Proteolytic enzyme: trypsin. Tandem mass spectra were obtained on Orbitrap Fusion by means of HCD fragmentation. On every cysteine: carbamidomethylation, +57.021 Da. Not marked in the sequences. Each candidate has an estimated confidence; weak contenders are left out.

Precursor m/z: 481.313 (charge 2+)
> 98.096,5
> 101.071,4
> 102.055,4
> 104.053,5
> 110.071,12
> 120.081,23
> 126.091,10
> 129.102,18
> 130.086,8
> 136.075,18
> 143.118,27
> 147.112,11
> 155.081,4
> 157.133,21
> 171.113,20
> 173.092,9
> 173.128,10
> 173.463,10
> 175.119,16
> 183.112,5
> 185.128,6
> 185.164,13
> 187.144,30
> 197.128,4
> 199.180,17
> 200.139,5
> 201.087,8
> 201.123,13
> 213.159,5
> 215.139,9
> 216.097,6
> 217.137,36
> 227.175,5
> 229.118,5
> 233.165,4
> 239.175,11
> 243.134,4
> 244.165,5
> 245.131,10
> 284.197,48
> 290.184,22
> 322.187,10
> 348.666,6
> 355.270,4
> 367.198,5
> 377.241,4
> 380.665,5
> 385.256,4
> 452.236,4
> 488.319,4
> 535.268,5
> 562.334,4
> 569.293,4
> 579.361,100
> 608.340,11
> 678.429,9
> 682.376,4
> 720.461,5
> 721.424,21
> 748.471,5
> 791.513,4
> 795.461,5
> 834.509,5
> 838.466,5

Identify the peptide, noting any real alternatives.
1. GILVPPPLR, probability 98%

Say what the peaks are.
579.361: y5
284.197: b3
143.118: a2
290.184: y5++
171.113: b2
175.119: y1
678.429: y6
791.513: y7
385.256: y3
562.334: y5-NH3

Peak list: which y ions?
y1, y3, y5, y6 and y7.